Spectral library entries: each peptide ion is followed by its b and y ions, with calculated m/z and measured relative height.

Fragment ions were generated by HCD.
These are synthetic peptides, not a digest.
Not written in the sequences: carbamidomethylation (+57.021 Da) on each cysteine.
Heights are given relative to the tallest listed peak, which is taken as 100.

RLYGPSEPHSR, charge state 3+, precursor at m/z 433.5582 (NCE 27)
175.119 4 y1
200.109 7 y3++
245.642 1 b4++
248.635 86 y4++
262.151 11 y2
270.192 3 b2
294.169 2 b5++
313.156 1 y5++
337.685 3 b6++
399.210 22 y3
402.206 1 b7++
405.199 4 y7++
433.256 10 b3
490.277 63 b4
496.263 100 y4
515.241 1 y9++
519.262 1 b9++
562.778 1 b10++
571.783 2 y10++
625.305 8 y5
674.362 30 b6
712.337 14 y6
803.405 45 b7
809.390 1 y7
866.411 1 y8
900.457 1 b8

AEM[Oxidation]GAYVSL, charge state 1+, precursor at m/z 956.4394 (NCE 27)
219.134 5 y2
348.122 24 b3
405.144 23 b4
476.181 94 b5
481.266 5 y4
639.244 100 b6
738.313 59 b7
756.360 5 y7

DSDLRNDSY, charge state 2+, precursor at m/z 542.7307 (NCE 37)
182.081 100 y1
203.066 32 b2
269.113 20 y2
318.093 20 b3
351.164 2 b6++
384.140 1 y3
408.678 1 b7++
431.177 2 b4
498.183 1 y4
587.278 11 b5
654.284 19 y5
701.321 19 b6
767.368 26 y6
816.348 42 b7
882.395 23 y7
903.380 10 b8
969.427 1 y8

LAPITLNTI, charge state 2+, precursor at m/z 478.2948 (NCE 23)
132.102 100 y1
185.128 69 b2
233.150 48 y2
347.193 15 y3
395.265 16 b4
771.461 26 y7